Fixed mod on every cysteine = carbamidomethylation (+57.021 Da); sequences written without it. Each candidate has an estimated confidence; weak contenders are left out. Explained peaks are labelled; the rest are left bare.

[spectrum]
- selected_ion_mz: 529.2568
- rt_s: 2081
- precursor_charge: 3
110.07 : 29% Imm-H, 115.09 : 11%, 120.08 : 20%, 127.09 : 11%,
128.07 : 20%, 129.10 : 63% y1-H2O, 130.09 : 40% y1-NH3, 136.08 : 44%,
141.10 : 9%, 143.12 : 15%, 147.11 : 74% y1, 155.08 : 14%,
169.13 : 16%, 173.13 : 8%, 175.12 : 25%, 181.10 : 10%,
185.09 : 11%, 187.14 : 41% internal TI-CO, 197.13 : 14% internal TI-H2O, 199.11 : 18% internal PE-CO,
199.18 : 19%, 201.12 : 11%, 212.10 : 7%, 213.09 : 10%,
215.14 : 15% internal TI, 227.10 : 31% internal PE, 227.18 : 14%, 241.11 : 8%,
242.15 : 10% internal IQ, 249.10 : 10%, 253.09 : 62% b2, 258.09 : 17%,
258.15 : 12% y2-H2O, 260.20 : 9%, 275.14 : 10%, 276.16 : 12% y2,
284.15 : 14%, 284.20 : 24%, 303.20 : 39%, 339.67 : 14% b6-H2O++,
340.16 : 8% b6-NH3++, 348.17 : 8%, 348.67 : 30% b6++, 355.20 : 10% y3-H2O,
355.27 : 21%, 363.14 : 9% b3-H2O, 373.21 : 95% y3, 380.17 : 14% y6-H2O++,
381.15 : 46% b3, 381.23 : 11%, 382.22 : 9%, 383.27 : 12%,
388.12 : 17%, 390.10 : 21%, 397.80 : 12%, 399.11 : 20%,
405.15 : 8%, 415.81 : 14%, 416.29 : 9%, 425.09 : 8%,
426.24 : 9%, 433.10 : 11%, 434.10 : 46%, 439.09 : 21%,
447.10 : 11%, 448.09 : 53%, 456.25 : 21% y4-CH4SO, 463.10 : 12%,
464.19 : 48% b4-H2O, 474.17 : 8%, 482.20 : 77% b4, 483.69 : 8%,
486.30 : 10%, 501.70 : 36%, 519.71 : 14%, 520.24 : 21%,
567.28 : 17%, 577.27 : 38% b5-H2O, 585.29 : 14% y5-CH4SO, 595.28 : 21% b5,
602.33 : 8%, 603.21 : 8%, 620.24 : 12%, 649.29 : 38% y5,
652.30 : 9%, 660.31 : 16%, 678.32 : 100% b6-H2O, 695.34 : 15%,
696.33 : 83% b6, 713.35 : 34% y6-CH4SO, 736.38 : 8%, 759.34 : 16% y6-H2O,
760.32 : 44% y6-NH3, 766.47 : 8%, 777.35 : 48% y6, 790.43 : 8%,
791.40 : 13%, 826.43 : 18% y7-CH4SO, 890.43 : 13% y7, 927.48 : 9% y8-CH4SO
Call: DHQTITIQEM(ox)PEK, 99%
Chemical formula: C66H108N18O25S; Monoisotopic mass: 1584.7454 Da; Mass error: +2.0 ppm; Backbone bonds with an ion: 10 of 12; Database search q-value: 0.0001; Source protein: DNA replication licensing factor MCM3 (MCM3, P25205); Observed mass: 1584.749 Da; Stretches of unproven order: D1-H2, E9-M10

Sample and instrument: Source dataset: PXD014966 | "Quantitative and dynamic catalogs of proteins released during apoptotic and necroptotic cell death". The sample is from Homo sapiens. Sample details: time: 7 h; method: label-free. Protein cleavage by trypsin. Fragmentation | HCD.